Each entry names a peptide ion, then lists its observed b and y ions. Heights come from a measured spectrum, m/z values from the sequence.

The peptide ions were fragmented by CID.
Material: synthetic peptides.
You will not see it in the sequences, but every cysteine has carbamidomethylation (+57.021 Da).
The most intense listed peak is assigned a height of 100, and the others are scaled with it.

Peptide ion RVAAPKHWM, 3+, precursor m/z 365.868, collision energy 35
150.058 | 16 y1+
164.111 | 2 b3++
237.102 | 49 y3++
248.156 | 2 b5++
256.177 | 5 b2+
327.214 | 30 b3+
336.138 | 43 y2+
349.676 | 76 y5++
380.732 | 71 b7++
385.194 | 4 y6++
398.251 | 38 b4+
420.713 | 1 y7++
470.247 | 5 y8++
473.772 | 100 b8++
495.304 | 59 b5+
601.292 | 9 y4+
623.399 | 35 b6+
698.344 | 10 y5+
760.458 | 2 b7+
769.381 | 1 y6+
840.419 | 1 y7+

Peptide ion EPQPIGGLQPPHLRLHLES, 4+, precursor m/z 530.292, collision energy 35
227.103 | 1 b2+
235.092 | 1 y2+
243.121 | 1 y4++
252.145 | 1 y6+++
289.840 | 1 y7+++
348.177 | 1 y3+
355.161 | 1 b3+
377.714 | 1 y6++
400.228 | 7 y10+++
434.256 | 1 y7++
442.914 | 3 y11+++
480.609 | 5 y12+++
485.235 | 1 y4+
499.616 | 14 y13+++
507.616 | 1 b14+++
518.623 | 100 y14+++
545.311 | 1 b15+++
551.312 | 1 y9++
556.318 | 4 y15+++
565.298 | 2 b5+
590.997 | 2 b16+++
598.320 | 1 y5+
599.838 | 61 y10++
622.320 | 1 b6+
663.867 | 10 y11++
671.706 | 1 b18+++
679.341 | 5 b7+
720.410 | 1 y12++
748.920 | 1 y13++
754.421 | 1 y6+
777.431 | 17 y14++
792.425 | 2 b8+
817.462 | 1 b15++
833.973 | 1 y15++
867.505 | 1 y7+
882.499 | 1 y16++
920.484 | 1 b9+
942.534 | 1 b17++
946.529 | 1 y17++

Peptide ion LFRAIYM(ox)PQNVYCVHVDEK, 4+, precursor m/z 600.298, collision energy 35
196.095 | 1 y3++
209.134 | 1 b3++
261.160 | 1 b2+
276.155 | 5 y2+
296.141 | 1 y7+++
301.195 | 1 b5++
314.158 | 1 y5++
350.496 | 1 y8+++
382.726 | 3 b6++
391.182 | 1 y3+
417.261 | 2 b3+
456.244 | 18 b7++
488.298 | 2 b4+
490.251 | 2 y4+
496.570 | 34 y12+++
504.770 | 1 b8++
525.240 | 7 y8++
545.582 | 6 y13+++
568.800 | 6 b9++
574.774 | 5 y9++
627.310 | 2 y5+
631.795 | 16 y10++
637.631 | 1 y15+++
661.310 | 1 y16+++
670.003 | 1 b16+++
675.355 | 6 b11++
695.825 | 2 y11++
708.345 | 11 b17+++
726.378 | 2 y6+
744.351 | 100 y12++
751.359 | 1 b18+++
762.366 | 3 y18+++
764.445 | 7 b6+
817.869 | 3 y13++
836.902 | 1 b13++
886.409 | 1 y7+
886.437 | 1 b14++
899.400 | 1 y14++
911.481 | 14 b7+
955.942 | 1 y15++
991.461 | 1 y16++
1004.500 | 1 b16++
1008.534 | 1 b8+
1049.472 | 1 y8+
1069.511 | 1 y17++
1136.592 | 1 b9+
1148.541 | 1 y9+
1250.635 | 1 b10+
1262.583 | 1 y10+

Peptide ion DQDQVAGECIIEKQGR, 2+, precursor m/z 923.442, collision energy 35
359.120 | 5 b3+
360.199 | 13 y3+
487.178 | 8 b4+
488.294 | 32 y4+
502.271 | 2 y8++
586.247 | 12 b5+
595.303 | 4 y10++
617.337 | 36 y5+
630.822 | 7 y11++
657.284 | 6 b6+
680.356 | 12 y12++
714.305 | 3 b7+
730.421 | 30 y6+
743.846 | 1 b13++
744.385 | 64 y13++
801.899 | 18 y14++
836.386 | 2 b15++
843.348 | 20 b8+
843.505 | 20 y7+
865.928 | 100 y15++
1003.379 | 47 b9+
1003.535 | 47 y8+
1116.463 | 7 b10+
1132.578 | 13 y9+
1189.599 | 83 y10+
1229.547 | 6 b11+
1260.636 | 98 y11+
1358.589 | 8 b12+
1359.705 | 22 y12+
1486.684 | 1 b13+
1487.763 | 2 y13+
1602.790 | 3 y14+
1614.743 | 5 b14+
1671.764 | 2 b15+
1730.849 | 1 y15+

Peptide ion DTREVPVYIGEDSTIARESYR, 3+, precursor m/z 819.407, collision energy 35
301.151 | 1 b5++
338.182 | 1 y2+
349.677 | 1 b6++
373.183 | 1 b3+
391.201 | 1 y6++
399.211 | 1 b7++
425.214 | 1 y3+
447.743 | 1 y7++
480.743 | 1 b8++
498.267 | 1 y8++
502.226 | 1 b4+
537.285 | 1 b9++
541.783 | 8 y9++
554.257 | 1 y4+
599.297 | 2 y10++
601.294 | 1 b5+
630.317 | 1 b11++
663.818 | 1 y11++
692.329 | 1 y12++
698.347 | 1 b6+
710.358 | 1 y5+
731.346 | 1 b13++
748.871 | 1 y13++
781.395 | 100 y6+
797.415 | 2 b7+
830.402 | 1 y14++
838.412 | 1 b15++
894.479 | 1 y7+
928.463 | 6 y16++
951.981 | 1 b17++
960.479 | 2 b8+
977.997 | 2 y17++
995.527 | 1 y8+
1016.503 | 1 b18++
1042.518 | 2 y18++
1060.019 | 1 b19++
1073.563 | 1 b9+
1082.559 | 1 y9+
1120.569 | 1 y19++
1130.584 | 1 b10+
1141.550 | 1 b20++
1171.093 | 1 y20++
1197.586 | 1 y10+
1259.627 | 1 b11+
1326.628 | 1 y11+
1374.654 | 2 b12+
1383.650 | 1 y12+
1461.686 | 1 b13+
1562.733 | 1 b14+
1659.797 | 1 y14+
1675.817 | 1 b15+

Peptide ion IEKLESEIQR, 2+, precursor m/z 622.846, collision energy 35
175.119 | 1 y1+
243.134 | 5 b2+
303.178 | 3 y2+
307.181 | 1 b5++
350.697 | 1 b6++
371.229 | 9 b3+
381.193 | 2 y6++
415.219 | 1 b7++
416.262 | 9 y3+
471.761 | 1 b8++
484.313 | 26 b4+
501.783 | 100 y8++
545.304 | 6 y4+
566.304 | 17 y9++
613.356 | 24 b5+
632.336 | 28 y5+
700.388 | 3 b6+
761.379 | 69 y6+
829.430 | 4 b7+
874.463 | 68 y7+
942.514 | 3 b8+
1002.558 | 15 y8+
1070.573 | 3 b9+
1131.600 | 1 y9+

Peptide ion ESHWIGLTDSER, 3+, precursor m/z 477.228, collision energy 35
175.119 | 3 y1+
196.100 | 1 y3++
217.082 | 8 b2+
253.614 | 3 y4++
304.138 | 70 y5++
304.162 | 70 y2+
327.156 | 3 b5++
354.141 | 1 b3+
360.680 | 10 y6++
389.190 | 26 y7++
391.194 | 34 y3+
412.208 | 29 b7++
445.733 | 5 y8++
462.732 | 25 b8++
506.221 | 73 y4+
520.246 | 13 b9++
538.772 | 2 y9++
540.220 | 2 b4+
563.762 | 3 b10++
607.268 | 100 y5+
607.302 | 100 y10++
628.283 | 2 b11++
653.304 | 9 b5+
710.326 | 11 b6+
720.352 | 5 y6+
777.374 | 8 y7+
823.410 | 21 b7+
890.458 | 1 y8+
924.457 | 1 b8+
1126.516 | 1 b10+

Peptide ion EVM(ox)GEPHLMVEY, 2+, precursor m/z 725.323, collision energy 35
229.118 | 9 b2+
311.124 | 13 y2+
376.154 | 4 b3+
396.191 | 1 y6++
410.192 | 7 y3+
433.175 | 1 b4+
455.210 | 2 b8++
509.239 | 1 y8++
520.731 | 18 b9++
541.233 | 4 y4+
562.218 | 17 b5+
570.265 | 8 b10++
611.268 | 41 y10++
634.786 | 100 b11++
654.317 | 3 y5+
659.271 | 7 b6+
660.802 | 3 y11++
791.376 | 1 y6+
796.329 | 1 b7+
888.428 | 55 y7+
909.413 | 7 b8+
1017.471 | 2 y8+
1040.454 | 18 b9+
1074.492 | 15 y9+
1139.522 | 33 b10+
1221.528 | 19 y10+
1268.565 | 8 b11+
1320.596 | 1 y11+

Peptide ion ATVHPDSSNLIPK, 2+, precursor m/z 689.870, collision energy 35
244.166 | 32 y2+
272.160 | 1 b3+
311.153 | 1 b6++
336.208 | 1 y6++
357.250 | 3 y3+
398.185 | 2 b8++
409.219 | 25 b4+
437.237 | 1 y8++
455.207 | 2 b9++
470.334 | 1 y4+
485.764 | 2 y9++
506.272 | 2 b5+
511.749 | 9 b10++
554.293 | 34 y10++
568.291 | 2 b11++
584.377 | 4 y5+
603.828 | 15 y11++
616.817 | 6 b12++
621.299 | 5 b6+
654.351 | 7 y12++
671.409 | 25 y6+
708.331 | 1 b7+
758.441 | 7 y7+
795.363 | 1 b8+
873.468 | 4 y8+
909.406 | 4 b9+
970.520 | 97 y9+
1022.490 | 14 b10+
1107.579 | 8 y10+
1135.574 | 100 b11+
1206.648 | 1 y11+
1232.627 | 2 b12+

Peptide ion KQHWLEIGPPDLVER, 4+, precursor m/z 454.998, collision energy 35
129.084 | 1 b2++
175.119 | 4 y1+
202.119 | 4 y3++
257.161 | 1 b2+
258.661 | 14 y4++
304.162 | 55 y2+
312.508 | 1 b7+++
316.174 | 1 y5++
331.515 | 1 b8+++
347.195 | 1 b5++
363.866 | 5 b9+++
364.701 | 3 y6++
394.220 | 1 b3+
396.217 | 3 b10+++
403.230 | 44 y3+
411.716 | 2 b6++
413.227 | 3 y7++
434.559 | 23 b11+++
441.738 | 1 y8++
468.259 | 2 b7++
472.254 | 11 b12+++
496.769 | 48 b8++
498.280 | 5 y9++
505.277 | 12 b13+++
516.314 | 16 y4+
545.296 | 16 b9++
548.291 | 1 b14+++
562.801 | 1 y10++
580.299 | 1 b4+
593.822 | 1 b10++
619.343 | 1 y11++
631.341 | 9 y5+
651.336 | 100 b11++
693.383 | 1 b5+
707.878 | 37 b12++
712.383 | 1 y12++
728.394 | 9 y6+
757.412 | 1 b13++
821.933 | 1 b14++
822.426 | 1 b6+
825.446 | 1 y7+
935.510 | 1 b7+
992.531 | 1 b8+
1301.664 | 1 b11+